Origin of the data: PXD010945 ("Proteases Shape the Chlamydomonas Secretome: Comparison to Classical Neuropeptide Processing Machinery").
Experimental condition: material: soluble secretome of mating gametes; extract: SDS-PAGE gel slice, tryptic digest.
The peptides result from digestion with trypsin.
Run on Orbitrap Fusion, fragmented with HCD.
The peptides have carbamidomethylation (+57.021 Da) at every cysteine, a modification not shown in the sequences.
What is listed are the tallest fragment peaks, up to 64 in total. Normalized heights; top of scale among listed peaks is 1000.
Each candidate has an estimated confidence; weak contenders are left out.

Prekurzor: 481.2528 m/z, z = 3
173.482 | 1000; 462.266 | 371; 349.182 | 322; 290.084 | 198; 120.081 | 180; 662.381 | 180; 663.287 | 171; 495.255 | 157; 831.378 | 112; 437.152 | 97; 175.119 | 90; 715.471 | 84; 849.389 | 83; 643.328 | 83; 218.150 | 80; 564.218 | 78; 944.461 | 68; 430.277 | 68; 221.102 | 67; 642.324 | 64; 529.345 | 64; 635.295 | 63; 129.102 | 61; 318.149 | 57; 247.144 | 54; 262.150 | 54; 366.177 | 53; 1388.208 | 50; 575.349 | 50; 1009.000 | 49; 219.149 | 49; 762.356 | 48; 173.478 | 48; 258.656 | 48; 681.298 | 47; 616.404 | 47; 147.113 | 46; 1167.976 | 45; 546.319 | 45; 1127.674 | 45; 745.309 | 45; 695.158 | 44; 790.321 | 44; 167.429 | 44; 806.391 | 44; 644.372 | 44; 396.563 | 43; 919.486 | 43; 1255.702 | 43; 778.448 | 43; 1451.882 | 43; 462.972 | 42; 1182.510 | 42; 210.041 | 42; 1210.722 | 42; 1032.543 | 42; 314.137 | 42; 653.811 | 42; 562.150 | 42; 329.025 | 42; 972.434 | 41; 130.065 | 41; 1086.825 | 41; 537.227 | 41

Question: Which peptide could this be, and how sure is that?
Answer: EWEHVVSLLSSR
Estimated probability: 99%

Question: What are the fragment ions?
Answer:
m/z 175.119: y1+
m/z 262.150: y2+
m/z 349.182: y3+
m/z 366.177: EHV internal
m/z 462.266: y4+
m/z 564.218: b4-H2O+
m/z 575.349: y5+
m/z 644.372: y6-H2O+
m/z 662.381: y6+
m/z 663.287: b5-H2O+
m/z 681.298: b5+
m/z 762.356: b6-H2O+
m/z 849.389: b7-H2O+

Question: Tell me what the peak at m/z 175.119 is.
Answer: The peak at m/z 175.119 belongs to y1+, i.e. the last residue (R), charge 1+.

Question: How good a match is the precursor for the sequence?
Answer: The mass error is +0.3 ppm, as the calculated m/z is 481.2527.

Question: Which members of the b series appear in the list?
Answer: b5.

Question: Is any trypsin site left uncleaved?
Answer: Zero.